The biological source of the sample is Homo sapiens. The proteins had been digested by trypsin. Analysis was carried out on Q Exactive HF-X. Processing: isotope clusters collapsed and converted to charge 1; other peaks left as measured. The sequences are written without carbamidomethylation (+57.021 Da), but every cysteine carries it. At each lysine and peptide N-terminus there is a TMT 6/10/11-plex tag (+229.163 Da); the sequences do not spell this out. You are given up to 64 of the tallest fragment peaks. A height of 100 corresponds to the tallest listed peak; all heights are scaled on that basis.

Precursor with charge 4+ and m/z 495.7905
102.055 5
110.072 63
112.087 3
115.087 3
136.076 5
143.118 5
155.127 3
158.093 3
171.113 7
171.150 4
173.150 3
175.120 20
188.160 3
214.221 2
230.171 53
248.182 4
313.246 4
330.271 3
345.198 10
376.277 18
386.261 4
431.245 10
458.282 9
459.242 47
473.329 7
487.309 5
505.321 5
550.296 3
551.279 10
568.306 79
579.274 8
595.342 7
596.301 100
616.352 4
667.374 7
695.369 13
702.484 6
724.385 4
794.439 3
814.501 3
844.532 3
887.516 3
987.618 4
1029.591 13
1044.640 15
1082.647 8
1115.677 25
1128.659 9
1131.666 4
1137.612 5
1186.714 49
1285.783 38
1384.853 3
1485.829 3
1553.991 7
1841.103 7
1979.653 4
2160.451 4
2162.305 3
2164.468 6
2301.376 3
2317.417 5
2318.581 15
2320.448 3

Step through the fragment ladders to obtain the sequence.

In neutral form, the 4+ precursor at m/z 495.7905 has a mass of 1979.133 Da.

y ladder from the C-terminus, baseline water + proton = 19.018:
y1 175.120: +156.102 = R
y(n) 702.484: +527.364 = an unread stretch
y(n) 987.618: +285.134 = a gap consistent with E + R, or V + W
y(n) 1044.640: +57.022 = G
y(n) 1115.677: +71.037 = A
y(n) 1186.714: +71.037 = A
y(n) 1285.783: +99.069 = V
y(n) 1384.853: +99.070 = V
From the final y ion to the whole peptide (MH+): 595.29 = an unread stretch

b series, reading in from the N-terminus, initial value a proton (1.007):
b1 345.198: +344.191 = D with the terminal +229.16
b2 459.242: +114.044 = N
b3 596.301: +137.059 = H
b4 695.369: +99.068 = V
b5 794.439: +99.070 = V

Result: DNHVVAAG<285.134><527.364>R, incomplete where a mass is shown.

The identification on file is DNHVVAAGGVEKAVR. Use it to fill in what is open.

The gap of 285.134 is GVE, calculated 285.132.
The gap of 527.364 is K(tmt)AV, calculated 527.363.
Its calculated mass is 1979.132 Da, and the precursor gives 1979.133.

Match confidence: 0.99
Peak labels: y1 +R (175.120), y4 +KAV (702.484), y7 +GVE (987.618), y8 +G (1044.640), y9 +A (1115.677), y10 +A (1186.714), y11 +V (1285.783), y12 +V (1384.853), b1 +D (345.198), b2 +N (459.242), b3 +H (596.301), b4 +V (695.369), b5 +V (794.439), y1-NH3 (158.093), y5-NH3 (814.501), b3-NH3 (579.274), a2 (431.245), a3 (568.306), a4 (667.374), int(VA-CO) (143.118), int(VA) (171.113), int(EK) (487.309), immonium E (102.055), immonium H (110.072), immonium R-NH3 (112.087), intact tag (230.171)